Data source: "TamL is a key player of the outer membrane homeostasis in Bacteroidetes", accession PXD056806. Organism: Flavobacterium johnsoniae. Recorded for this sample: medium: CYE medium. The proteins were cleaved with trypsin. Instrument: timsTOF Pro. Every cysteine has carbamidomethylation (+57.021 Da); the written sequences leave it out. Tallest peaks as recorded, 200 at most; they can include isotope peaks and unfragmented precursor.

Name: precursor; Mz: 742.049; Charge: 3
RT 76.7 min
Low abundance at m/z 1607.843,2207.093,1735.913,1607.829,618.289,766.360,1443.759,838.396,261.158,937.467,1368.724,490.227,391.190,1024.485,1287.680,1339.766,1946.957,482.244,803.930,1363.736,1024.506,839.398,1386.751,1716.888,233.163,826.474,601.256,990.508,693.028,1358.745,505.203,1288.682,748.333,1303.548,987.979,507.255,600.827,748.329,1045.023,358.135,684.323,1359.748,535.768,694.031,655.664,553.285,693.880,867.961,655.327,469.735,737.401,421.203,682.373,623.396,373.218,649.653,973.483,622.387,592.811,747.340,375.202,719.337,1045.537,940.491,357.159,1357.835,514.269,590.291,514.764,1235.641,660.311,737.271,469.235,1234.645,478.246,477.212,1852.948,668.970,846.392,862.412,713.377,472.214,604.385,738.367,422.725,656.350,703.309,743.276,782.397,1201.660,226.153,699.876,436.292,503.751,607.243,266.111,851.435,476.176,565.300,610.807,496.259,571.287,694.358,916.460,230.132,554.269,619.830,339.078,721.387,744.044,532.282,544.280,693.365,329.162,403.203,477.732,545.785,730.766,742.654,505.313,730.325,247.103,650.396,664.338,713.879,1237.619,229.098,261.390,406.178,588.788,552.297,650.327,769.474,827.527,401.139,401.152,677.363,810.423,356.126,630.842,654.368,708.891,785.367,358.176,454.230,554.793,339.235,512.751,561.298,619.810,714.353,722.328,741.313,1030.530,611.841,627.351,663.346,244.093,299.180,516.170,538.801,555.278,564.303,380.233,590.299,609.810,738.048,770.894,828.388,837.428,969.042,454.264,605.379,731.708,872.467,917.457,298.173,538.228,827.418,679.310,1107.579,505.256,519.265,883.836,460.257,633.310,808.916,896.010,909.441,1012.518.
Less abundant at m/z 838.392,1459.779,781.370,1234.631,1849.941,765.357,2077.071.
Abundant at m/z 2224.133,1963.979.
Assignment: FLNDQFPKPLSVGPMAGFMK, 0.99
Mods: none; Chemical formula: C104H158N24O26S2; Matched intensity: 66%; Bonds covered: 17 of 19; Neutral mass: 2223.125 Da; Order not fixed by the main ion series: G17-F18, M19-K20
Identified fragments: y4 at 482.244, y5 at 553.285, y6 at 684.323, y7 at 781.370, y7 2+ at 391.190, y8 at 838.396, y9 at 937.467, y9 2+ at 469.235, y10 at 1024.506, y10 2+ at 512.751, y12 at 1234.631, y14 at 1459.779, y15 2+ at 803.930, y16 2+ at 867.961, y17 at 1849.941, y18 at 1963.979, y19 at 2077.071, y19 3+ at 693.028, b2 at 261.158, b3 at 375.202, b4 at 490.227, b5 at 618.289, b6 at 765.357, b7 at 862.412, b8 at 990.508, b9 2+ at 544.280, b10 2+ at 600.827, b11 at 1287.680, b12 at 1386.751, b12 2+ at 693.880, b13 at 1443.759, b18 at 1946.957, y10-H2O 2+ at 503.751, y14-H2O 2+ at 721.387, y16-H2O at 1716.888, y17-H2O 2+ at 916.460, b3-NH3 at 358.176, b4-H2O at 472.214, b5-NH3 at 601.256, b6-H2O at 747.340, b6-NH3 at 748.329, b8-NH3 at 973.483, b9-NH3 2+ at 535.768, b12-H2O at 1368.724, b13-H2O 2+ at 713.377, b15-H2O 2+ at 827.418, b19-H2O 2+ at 1030.530, a2 at 233.163, a5 at 590.291, a12 at 1358.745, p at 2224.133, int DQ at 244.093, int GPMA at 357.159, int NDQ at 358.135, int PKPL at 436.292, int PLSVG at 454.264, int NDQF at 505.203, y19 3+ 13C at 693.365, b13-H2O 2+ 13C at 713.879, b6 13C at 766.360, y8 13C at 839.398, y12 13C at 1235.641, b11 13C at 1288.682, a12 13C at 1359.748